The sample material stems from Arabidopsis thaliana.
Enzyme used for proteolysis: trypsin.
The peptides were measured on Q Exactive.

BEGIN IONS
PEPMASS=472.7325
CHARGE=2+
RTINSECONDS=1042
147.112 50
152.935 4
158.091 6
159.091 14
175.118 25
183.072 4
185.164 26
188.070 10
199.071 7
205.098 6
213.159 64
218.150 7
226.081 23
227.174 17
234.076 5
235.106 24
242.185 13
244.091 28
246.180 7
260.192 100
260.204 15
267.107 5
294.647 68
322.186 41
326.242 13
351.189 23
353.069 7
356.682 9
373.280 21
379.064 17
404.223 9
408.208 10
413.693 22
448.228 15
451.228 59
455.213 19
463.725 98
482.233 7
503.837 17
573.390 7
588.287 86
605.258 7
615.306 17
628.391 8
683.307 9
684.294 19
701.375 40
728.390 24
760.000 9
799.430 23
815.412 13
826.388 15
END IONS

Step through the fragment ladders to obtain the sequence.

Precursor at m/z 472.7325 and 2+, hence neutral mass 943.450 Da.

In the y series, reading runs from the C-terminus and begins at water plus a proton (19.018):
y1 175.118: +156.100 = R
y2 322.186: +147.068 = F
y3 451.228: +129.042 = E
y4 588.287: +137.059 = H
y5 701.375: +113.088 = L/I
y6 815.412: +114.037 = N
Mass difference, last y ion to MH+: 129.05 = E

The peptide comes out as ENLHEFR, calculated mass 943.451 Da. Caveat: nothing in these steps tells L from I.

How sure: 0.99
Peak assignments: y1-NH3 158.091; y1 175.118; b2-H2O 226.081; b2 244.091; int(HE) 267.107; y4++ 294.647; y2 322.186; y5++ 351.189; y6++ 408.208; y3 451.228; p-H2O++ 463.725; y4 588.287; y5 701.375; y6 815.412